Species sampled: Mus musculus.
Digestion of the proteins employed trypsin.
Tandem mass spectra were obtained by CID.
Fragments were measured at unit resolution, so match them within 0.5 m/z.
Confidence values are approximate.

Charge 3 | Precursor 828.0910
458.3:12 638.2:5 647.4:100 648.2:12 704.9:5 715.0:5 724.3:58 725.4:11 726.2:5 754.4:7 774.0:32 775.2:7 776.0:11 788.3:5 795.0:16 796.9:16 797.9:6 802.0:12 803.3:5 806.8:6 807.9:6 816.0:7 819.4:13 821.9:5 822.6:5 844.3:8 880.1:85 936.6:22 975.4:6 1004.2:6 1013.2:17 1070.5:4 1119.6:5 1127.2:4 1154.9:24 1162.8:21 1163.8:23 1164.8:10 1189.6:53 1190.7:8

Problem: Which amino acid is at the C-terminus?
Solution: Residue: arginine (R).

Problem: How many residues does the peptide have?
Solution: The peptide is 17 residues long.

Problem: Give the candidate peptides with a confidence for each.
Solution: [+229.1629]-LDQEEMVDK[+229.1629]PDIGSYER (99%)

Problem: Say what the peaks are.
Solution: 458.3 = b2, 647.4 = y9²⁺, 704.9 = y10²⁺, 724.3 = y6, 725.4 = y6 13C, 754.4 = y11²⁺, 774.0 = b9²⁺, 822.6 = b10²⁺, 844.3 = b5, 880.1 = b11²⁺, 936.6 = b12²⁺ or y8, 975.4 = b6, 1013.2 = y15²⁺, 1070.5 = y16²⁺, 1154.9 = b16²⁺, 1189.6 = b8, 1190.7 = b8 13C

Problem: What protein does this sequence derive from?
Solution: DmX-like protein 2 (Dmxl2, Q8BPN8), residues 2105 to 2121.